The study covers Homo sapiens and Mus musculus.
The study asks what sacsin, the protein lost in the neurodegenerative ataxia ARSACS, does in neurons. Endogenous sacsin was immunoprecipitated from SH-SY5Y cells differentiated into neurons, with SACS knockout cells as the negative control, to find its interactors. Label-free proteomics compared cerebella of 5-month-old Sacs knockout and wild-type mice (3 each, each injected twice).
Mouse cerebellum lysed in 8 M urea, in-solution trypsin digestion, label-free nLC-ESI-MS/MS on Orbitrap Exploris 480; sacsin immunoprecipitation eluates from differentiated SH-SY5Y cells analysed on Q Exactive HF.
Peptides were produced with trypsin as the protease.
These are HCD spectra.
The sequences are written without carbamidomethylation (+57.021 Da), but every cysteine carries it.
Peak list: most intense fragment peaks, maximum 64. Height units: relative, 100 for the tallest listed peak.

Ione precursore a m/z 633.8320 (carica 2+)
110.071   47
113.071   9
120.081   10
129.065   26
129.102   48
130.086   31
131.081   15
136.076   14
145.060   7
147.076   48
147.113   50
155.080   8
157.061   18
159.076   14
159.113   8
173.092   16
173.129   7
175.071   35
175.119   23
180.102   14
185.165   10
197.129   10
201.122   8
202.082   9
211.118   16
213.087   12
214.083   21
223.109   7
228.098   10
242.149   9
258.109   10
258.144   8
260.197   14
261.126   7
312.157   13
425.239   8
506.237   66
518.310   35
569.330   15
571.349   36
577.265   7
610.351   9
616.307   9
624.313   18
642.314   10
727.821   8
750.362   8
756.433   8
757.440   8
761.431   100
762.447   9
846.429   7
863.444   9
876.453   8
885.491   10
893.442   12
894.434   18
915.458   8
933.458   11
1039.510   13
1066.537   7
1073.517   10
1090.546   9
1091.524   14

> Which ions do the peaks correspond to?
761.431 -> y6 | 506.237 -> b4 | 175.119 -> y1 | 211.118 -> b2-17 | 136.076 -> Y immonium | 120.081 -> F immonium | 863.444 -> b7 | 750.362 -> b6 | 876.453 -> y7

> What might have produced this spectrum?
ARYDPFLQTR
Match confidence: almost certain, 99%

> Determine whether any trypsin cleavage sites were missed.
Count: 1. Location: after R2.

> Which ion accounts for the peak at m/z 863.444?
It is b7 at m/z 863.444: the first 7 residues (ARYDPFL), charge 1+.

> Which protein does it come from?
Elongator complex protein 3 (ELP3, Q9H9T3, Homo sapiens), residues 140 to 149; number of other genes with the same peptide: 1.